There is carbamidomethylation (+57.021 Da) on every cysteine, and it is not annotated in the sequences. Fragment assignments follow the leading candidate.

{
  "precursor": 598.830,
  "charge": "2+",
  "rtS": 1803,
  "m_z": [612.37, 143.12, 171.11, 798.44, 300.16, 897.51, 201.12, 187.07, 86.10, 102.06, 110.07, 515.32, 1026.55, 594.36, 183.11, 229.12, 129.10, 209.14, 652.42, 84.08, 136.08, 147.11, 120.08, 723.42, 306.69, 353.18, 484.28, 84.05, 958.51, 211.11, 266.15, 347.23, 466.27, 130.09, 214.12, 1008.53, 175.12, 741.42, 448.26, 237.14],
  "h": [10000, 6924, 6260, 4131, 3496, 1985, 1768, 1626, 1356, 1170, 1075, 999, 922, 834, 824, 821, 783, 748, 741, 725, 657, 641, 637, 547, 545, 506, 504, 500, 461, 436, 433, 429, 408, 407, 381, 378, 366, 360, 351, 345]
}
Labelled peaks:
  147.11 y1
  347.23 y3
  515.32 y5
  612.37 y6
  306.69 y6^2+
  741.42 y7
  798.44 y8
  897.51 y9
  1026.55 y10
  171.11 b2
  300.16 b3
  129.10 y1-H2O
  130.09 y1-NH3
  594.36 y6-H2O
  1008.53 y10-H2O
  143.12 a2
  183.11 internal SI-H2O
  187.07 internal GE
  201.12 internal SI
  211.11 internal VE-H2O
  229.12 internal VE
  266.15 internal PPA
  353.18 internal PPAS
  466.27 internal PPASI
  84.05 E-H2O immonium
  84.08 K-NH3 immonium
  86.10 L/I immonium
  102.06 E immonium
Putative IDs:
1. AVEVGEPPASIK (confident)
Mods: none
Matched intensity: 88%
Bonds covered: 8 of 11
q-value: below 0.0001

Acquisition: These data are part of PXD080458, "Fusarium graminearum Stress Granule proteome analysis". Sample: Fusarium graminearum. The study characterises heat shock-induced stress granule-like structures in the wheat pathogen Fusarium graminearum, using purification followed by RNA-seq and proteomics. Proteins in the stress granule-enriched fraction were compared with whole-cell lysate under heat shock to find putative stress granule components, such as the mRNA export factor FgYra1. Experimental condition: extract: stress granule-enriched fraction. Cleaved with trypsin. Tandem mass spectra were obtained on Q Exactive.